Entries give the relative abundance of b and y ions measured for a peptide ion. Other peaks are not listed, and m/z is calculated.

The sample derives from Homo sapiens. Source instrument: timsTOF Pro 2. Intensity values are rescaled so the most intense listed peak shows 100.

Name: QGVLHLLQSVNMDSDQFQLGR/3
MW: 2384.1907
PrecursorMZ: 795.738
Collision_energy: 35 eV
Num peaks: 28
232.140 30 y2
345.224 17 y3
381.237 48 b7(2+)
445.266 33 b8(2+)
473.283 23 y4
488.782 41 b9(2+)
535.299 22 b5
538.317 36 b10(2+)
595.338 55 b11(2+)
620.352 100 y5
648.383 14 b6
705.328 52 y12(2+)
718.372 39 b13(2+)
748.410 15 y6
761.467 32 b7
819.401 29 b15(2+)
863.437 35 y7
883.431 39 b16(2+)
889.525 23 b8
950.469 46 y8
956.965 34 b17(2+)
976.557 37 b9
1065.496 21 y9
1075.626 25 b10
1077.536 22 b19(2+)
1196.536 17 y10
1310.579 13 y11
1496.680 25 y13

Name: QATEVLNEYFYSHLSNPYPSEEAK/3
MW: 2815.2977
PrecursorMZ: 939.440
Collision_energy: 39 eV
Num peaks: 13
529.262 90 b5
563.267 68 y5
660.320 65 y6
885.431 84 b8
891.920 62 b15(2+)
1034.479 27 y9
1087.987 70 y18(2+)
1121.511 23 y10
1144.529 46 y19(2+)
1171.042 100 b20(2+)
1194.063 29 y20(2+)
1195.563 55 b10
1309.108 49 y22(2+)

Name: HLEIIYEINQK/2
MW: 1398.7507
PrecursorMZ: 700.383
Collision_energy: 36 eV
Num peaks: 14
251.150 100 b2
380.193 46 b3
389.214 67 y3
502.298 17 y4
606.361 45 b5
631.341 13 y5
769.424 58 b6
794.404 41 y6
898.467 21 b7
907.488 32 y7
1020.572 7 y8
1125.594 31 b9
1149.615 72 y9
1262.699 31 y10

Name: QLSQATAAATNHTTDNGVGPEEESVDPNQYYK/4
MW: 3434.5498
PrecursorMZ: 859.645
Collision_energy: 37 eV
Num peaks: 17
406.701 100 y6(2+)
473.239 59 y3
601.298 51 y4
715.341 64 y5
799.354 86 y13(2+)
812.394 85 y6
813.379 66 b16(2+)
841.890 60 b17(2+)
891.424 53 b18(2+)
905.910 90 y16(2+)
919.935 65 b19(2+)
927.421 25 y7
1026.489 87 y8
1032.983 84 b21(2+)
1113.521 41 y9
1242.564 11 y10
1371.606 38 y11

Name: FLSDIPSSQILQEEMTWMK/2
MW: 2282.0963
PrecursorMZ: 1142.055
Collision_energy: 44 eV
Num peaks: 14
463.219 100 b4
464.233 71 y3
565.280 15 y4
576.303 88 b5
673.356 35 b6
696.321 54 y5
760.388 75 b7
954.406 94 y7
1082.464 74 y8
1088.562 55 b10
1195.549 78 y9
1308.633 34 y10
1329.705 95 b12
1458.747 58 b13

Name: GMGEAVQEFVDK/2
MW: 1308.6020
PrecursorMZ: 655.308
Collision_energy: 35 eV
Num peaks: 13
262.140 45 y2
361.208 64 y3
375.133 60 b4
446.170 33 b5
508.277 57 y4
637.319 75 y5
765.378 99 y6
802.340 39 b8
864.446 68 y7
935.483 69 y8
949.408 32 b9
1064.526 35 y9
1121.547 100 y10

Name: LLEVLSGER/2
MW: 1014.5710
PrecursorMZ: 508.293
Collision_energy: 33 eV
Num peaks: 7
356.218 35 b3
361.183 33 y3
448.215 47 y4
561.299 57 y5
660.367 43 y6
789.410 100 y7
902.494 14 y8

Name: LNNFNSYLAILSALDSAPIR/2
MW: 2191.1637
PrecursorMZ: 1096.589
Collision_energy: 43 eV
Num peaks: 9
342.177 15 b3
385.256 100 y3
658.352 79 y6
690.321 77 b6
929.505 77 y9
1037.505 27 b9
1042.589 36 y10
1150.589 50 b10
1263.673 47 b11